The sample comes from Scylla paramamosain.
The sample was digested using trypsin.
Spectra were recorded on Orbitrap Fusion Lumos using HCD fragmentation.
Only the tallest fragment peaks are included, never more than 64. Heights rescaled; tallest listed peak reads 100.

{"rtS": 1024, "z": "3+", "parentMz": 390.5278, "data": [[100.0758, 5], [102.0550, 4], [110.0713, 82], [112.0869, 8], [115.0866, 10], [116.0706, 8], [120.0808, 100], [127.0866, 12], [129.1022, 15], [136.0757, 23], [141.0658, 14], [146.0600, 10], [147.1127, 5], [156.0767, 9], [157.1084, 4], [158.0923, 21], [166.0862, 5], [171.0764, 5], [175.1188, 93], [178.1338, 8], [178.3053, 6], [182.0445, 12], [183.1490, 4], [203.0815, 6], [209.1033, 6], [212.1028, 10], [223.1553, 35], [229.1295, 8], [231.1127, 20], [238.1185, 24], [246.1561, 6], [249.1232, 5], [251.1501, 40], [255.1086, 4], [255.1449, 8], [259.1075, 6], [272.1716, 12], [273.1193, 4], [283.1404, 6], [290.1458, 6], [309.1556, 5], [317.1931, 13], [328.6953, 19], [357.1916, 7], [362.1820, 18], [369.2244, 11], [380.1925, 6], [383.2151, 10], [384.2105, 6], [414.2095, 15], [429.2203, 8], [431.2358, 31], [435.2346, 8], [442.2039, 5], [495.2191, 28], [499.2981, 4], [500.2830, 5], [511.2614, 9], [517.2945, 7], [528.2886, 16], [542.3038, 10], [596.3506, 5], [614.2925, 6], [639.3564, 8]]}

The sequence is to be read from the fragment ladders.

The neutral mass of the precursor (m/z 390.5278, 3+) is 1168.562 Da.

In the y series, reading runs from the C-terminus and begins at water plus a proton (19.018):
y1 175.1188: +156.1010 = R
y2 246.1561: +71.0373 = A
y3 317.1931: +71.0370 = A
y4 431.2358: +114.0427 = N
y5 528.2886: +97.0528 = P
From the last y ion to the whole peptide (MH+): 641.28 = residues left unassigned

From the N-terminus, the b series, with one proton (1.007) as its origin:
b2 251.1501: +250.1428 = a gap that could be H + L/I
b3 380.1925: +129.0424 = E
b4 495.2191: +115.0266 = D

The complement of y 528.2886 lies 147.07 from b 495.2191: F

What the steps support is [250.1428 Da]EDFPNAAR; they leave the rest open.

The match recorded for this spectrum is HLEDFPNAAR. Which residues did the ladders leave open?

250.1428 = HL (calculated 250.143)
Calculated mass 1168.563 Da; observed 1168.562 Da.

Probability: 0.99
Peak labels:
ion	m/z
E immonium	102.0550
H immonium	110.0713
R-NH3 immonium	112.0869
F immonium	120.0808
y1-H2O	157.1084
y1-NH3	158.0923
y1	175.1188
internal-PN	212.1028
a2	223.1553
y2-NH3	229.1295
y2	246.1561
b2	251.1501
internal-PNA	283.1404
y3	317.1931
b3-H2O	362.1820
b3	380.1925
y4-NH3	414.2095
y4	431.2358
b4	495.2191
y5-NH3	511.2614
y5	528.2886